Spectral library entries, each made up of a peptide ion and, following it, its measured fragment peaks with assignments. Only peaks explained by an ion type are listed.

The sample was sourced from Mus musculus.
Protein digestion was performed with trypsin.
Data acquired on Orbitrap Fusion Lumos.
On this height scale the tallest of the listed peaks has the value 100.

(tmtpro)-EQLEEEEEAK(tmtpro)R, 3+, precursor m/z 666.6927
1) m/z=175.1186 ab=77 id=y1
2) m/z=305.2141 ab=32 id=intact tag
3) m/z=434.2563 ab=67 id=b1
4) m/z=562.3152 ab=67 id=b2
5) m/z=675.3993 ab=48 id=b3
6) m/z=804.4424 ab=40 id=b4
7) m/z=933.4807 ab=32 id=b5
8) m/z=936.5411 ab=19 id=y5
9) m/z=1062.5251 ab=27 id=b6
10) m/z=1065.5859 ab=20 id=y6
11) m/z=1194.6262 ab=55 id=y7
12) m/z=1323.6696 ab=47 id=y8
13) m/z=1436.7506 ab=35 id=y9
14) m/z=1547.7906 ab=20 id=y10-NH3
15) m/z=1564.8149 ab=34 id=y10
16) m/z=1998.0623 ab=100 id=p
Match confidence: confident

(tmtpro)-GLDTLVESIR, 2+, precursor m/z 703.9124
1) m/z=158.0918 ab=20 id=y1-NH3
2) m/z=175.1184 ab=100 id=y1
3) m/z=305.2139 ab=82 id=intact tag
4) m/z=362.2356 ab=19 id=b1
5) m/z=375.2345 ab=60 id=y3
6) m/z=590.3456 ab=45 id=b3
7) m/z=691.3943 ab=45 id=b4
8) m/z=804.4782 ab=57 id=b5
9) m/z=817.4773 ab=59 id=y7
10) m/z=903.5469 ab=26 id=b6
Match confidence: confident

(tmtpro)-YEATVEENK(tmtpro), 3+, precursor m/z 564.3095
1) m/z=136.0755 ab=8 id=imm. Y
2) m/z=305.2141 ab=57 id=intact tag
3) m/z=451.3196 ab=100 id=y1
4) m/z=468.2774 ab=21 id=b1
5) m/z=597.3196 ab=34 id=b2
6) m/z=668.3566 ab=29 id=b3
7) m/z=694.4047 ab=9 id=y3
8) m/z=741.4089 ab=7 id=a4
9) m/z=751.3934 ab=35 id=b4-H2O
10) m/z=769.4039 ab=28 id=b4
Match confidence: confident

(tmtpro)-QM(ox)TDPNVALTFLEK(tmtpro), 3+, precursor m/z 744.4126
1) m/z=120.0803 ab=29 id=imm. F
2) m/z=212.1024 ab=31 id=int PN
3) m/z=305.2139 ab=37 id=intact tag
4) m/z=311.1713 ab=13 id=int PNV
5) m/z=433.2726 ab=17 id=b1
6) m/z=451.3194 ab=100 id=y1
7) m/z=562.3510 ab=8 id=y2-H2O
8) m/z=580.3621 ab=37 id=y2
9) m/z=653.3574 ab=16 id=a3
10) m/z=693.4462 ab=24 id=y3
11) m/z=732.3840 ab=29 id=b4-CH4SO
12) m/z=796.3824 ab=95 id=b4
13) m/z=840.5162 ab=10 id=y4
14) m/z=941.5641 ab=9 id=y5
15) m/z=1007.4771 ab=40 id=b6
16) m/z=1106.5461 ab=63 id=b7
17) m/z=1177.5808 ab=9 id=b8
Match confidence: confident